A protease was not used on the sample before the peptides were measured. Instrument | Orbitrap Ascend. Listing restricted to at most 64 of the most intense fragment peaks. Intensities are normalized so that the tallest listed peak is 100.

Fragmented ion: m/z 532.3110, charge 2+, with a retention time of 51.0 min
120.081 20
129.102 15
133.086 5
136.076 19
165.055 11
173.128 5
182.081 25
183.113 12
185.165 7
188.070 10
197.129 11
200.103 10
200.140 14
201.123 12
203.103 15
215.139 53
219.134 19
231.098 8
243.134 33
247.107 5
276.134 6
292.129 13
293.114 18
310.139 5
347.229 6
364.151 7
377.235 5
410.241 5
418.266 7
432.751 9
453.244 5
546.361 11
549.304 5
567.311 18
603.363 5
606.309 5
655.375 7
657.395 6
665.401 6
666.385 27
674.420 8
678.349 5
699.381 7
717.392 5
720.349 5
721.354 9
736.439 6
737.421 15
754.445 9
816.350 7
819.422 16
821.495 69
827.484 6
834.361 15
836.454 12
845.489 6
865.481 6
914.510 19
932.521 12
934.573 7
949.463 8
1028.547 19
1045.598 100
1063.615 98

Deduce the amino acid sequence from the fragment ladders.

The precursor sits at m/z 532.3110 with charge 2+, so the neutral mass is 1062.607 Da.

y ions, from the C-terminus, starting at water plus a proton (19.018):
y2 219.134: +200.116 = a gap, perhaps L/I + S, or T + V
y3 347.229: +128.095 = K
y4 418.266: +71.037 = A
y5 546.361: +128.095 = K
y6 674.420: +128.059 = Q
y7 821.495: +147.075 = F
y8 934.573: +113.078 = L/I
Last y ion to whole peptide (MH+): 129.04 = E

The b-ion series, read from the N-terminus, with a start of 1.007 (one proton):
b2 243.134: +242.127 = a gap, perhaps E + L/I, or K + N
b? 717.392: +474.258 = a gap (residues unknown)
b? 845.489: +128.097 = K
b? 932.521: +87.032 = S
Taking water and the last b ion from MH+ leaves 113.08 = L/I

The sequence assigned to this spectrum is ELFQKAKSL, and its computed mass is 1062.607 Da. Telling L from I takes more than these masses.

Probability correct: 99%
Fragment assignments:
m/z 219.134: y2
m/z 347.229: y3
m/z 418.266: y4
m/z 546.361: y5
m/z 674.420: y6
m/z 821.495: y7
m/z 934.573: y8
m/z 243.134: b2
m/z 717.392: b6
m/z 845.489: b7
m/z 932.521: b8
m/z 201.123: y2-H2O
m/z 657.395: y6-NH3
m/z 699.381: b6-H2O
m/z 827.484: b7-H2O
m/z 914.510: b8-H2O
m/z 215.139: a2
m/z 1063.615: p
m/z 120.081: F immonium